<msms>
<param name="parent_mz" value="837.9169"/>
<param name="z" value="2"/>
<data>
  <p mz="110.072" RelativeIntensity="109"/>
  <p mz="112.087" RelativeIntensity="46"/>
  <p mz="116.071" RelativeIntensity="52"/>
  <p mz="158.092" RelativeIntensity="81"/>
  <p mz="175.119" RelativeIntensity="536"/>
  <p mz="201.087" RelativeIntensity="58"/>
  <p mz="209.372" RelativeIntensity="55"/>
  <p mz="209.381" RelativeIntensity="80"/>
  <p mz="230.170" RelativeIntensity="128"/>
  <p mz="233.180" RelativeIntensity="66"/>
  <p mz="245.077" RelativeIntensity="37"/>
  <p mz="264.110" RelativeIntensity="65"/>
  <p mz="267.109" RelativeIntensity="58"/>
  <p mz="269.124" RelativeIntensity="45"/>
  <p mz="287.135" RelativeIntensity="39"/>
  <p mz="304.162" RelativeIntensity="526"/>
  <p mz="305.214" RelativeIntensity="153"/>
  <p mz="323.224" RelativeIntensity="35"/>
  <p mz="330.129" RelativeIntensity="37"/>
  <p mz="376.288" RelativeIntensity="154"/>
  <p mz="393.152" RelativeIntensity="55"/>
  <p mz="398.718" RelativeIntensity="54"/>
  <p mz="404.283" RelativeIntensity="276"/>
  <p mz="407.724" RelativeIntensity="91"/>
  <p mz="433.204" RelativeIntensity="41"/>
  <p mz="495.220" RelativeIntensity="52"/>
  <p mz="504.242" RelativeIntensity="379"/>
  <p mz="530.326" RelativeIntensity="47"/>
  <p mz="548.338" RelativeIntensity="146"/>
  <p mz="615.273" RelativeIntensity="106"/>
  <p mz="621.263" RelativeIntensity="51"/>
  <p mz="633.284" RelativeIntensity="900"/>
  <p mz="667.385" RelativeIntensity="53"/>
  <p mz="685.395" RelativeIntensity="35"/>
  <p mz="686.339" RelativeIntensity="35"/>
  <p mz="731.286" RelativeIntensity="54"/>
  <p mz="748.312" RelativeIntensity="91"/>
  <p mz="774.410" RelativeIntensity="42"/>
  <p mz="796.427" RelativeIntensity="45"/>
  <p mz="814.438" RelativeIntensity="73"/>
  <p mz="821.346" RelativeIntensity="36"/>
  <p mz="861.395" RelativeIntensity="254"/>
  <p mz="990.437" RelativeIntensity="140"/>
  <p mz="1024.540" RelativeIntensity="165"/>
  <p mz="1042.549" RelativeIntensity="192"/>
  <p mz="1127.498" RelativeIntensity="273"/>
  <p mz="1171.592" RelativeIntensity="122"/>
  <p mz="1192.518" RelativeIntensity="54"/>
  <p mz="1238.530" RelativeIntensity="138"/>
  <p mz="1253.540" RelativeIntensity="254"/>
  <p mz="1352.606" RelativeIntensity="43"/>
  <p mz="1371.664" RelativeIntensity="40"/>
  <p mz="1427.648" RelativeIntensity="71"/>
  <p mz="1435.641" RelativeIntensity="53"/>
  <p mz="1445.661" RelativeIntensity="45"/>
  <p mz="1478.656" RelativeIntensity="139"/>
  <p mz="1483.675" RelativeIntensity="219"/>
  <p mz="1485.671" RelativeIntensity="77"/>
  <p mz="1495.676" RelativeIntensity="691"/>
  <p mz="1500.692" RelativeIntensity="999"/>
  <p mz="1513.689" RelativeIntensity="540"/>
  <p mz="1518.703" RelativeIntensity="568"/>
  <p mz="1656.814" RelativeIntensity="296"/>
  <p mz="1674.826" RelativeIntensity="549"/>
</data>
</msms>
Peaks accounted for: none
First choice: no confident match

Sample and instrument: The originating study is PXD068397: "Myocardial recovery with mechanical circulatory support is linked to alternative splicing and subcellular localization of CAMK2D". Sample origin: Homo sapiens. Cleaved with trypsin. Analysis was carried out on Q Exactive HF-X. The software merged each recognised isotope cluster into one peak at charge 1.